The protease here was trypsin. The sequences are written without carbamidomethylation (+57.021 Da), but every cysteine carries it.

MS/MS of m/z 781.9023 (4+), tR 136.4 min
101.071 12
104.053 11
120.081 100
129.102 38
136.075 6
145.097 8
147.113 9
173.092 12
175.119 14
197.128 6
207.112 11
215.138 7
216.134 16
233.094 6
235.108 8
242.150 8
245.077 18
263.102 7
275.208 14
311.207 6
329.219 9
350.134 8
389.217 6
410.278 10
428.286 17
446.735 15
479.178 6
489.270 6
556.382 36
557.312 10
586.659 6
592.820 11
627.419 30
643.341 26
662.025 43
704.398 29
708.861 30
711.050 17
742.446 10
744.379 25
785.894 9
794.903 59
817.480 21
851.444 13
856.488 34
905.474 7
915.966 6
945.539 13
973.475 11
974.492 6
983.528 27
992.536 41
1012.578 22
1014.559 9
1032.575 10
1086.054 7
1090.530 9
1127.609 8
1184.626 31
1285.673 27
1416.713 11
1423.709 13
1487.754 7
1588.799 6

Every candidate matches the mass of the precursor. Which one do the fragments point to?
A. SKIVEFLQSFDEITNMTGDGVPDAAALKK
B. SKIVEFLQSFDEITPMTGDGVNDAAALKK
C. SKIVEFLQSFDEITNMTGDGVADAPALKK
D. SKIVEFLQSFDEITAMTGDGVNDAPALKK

Which one? D, SKIVEFLQSFDEITAMTGDGVNDAPALKK.

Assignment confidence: 0.99
Assignments:
101.071 imm(Q)
104.053 imm(M)
120.081 imm(F)
129.102 y1-H2O
145.097 internal-TA-CO
147.113 y1
173.092 internal-TA
197.128 internal-IT-H2O
207.112 internal-SF-CO
215.138 internal-IT
216.134 b2
233.094 internal-MT
235.108 internal-SF
242.150 internal-LQ
245.077 internal-DE
263.102 internal-FD
275.208 y2
311.207 b3-H2O
329.219 b3
350.134 internal-SFD
389.217 internal-FLQ
410.278 b4-H2O
428.286 b4
479.178 internal-SFDE
489.270 internal-IVEF
556.382 y5
592.820 y12^2
627.419 y6
643.341 y13^2
704.398 b6
708.861 y14^2
742.446 y7
744.379 y15^2
785.894 y16-H2O^2
794.903 y16^2
817.480 b7
851.444 y17^2
856.488 y8
915.966 y18^2
945.539 b8
973.475 y19^2
1012.578 y10
1014.559 b9-H2O
1032.575 b9
1090.530 y21^2
1127.609 y11
1184.626 y12
1285.673 y13
1416.713 y14
1423.709 b12
1487.754 y15
1588.799 y16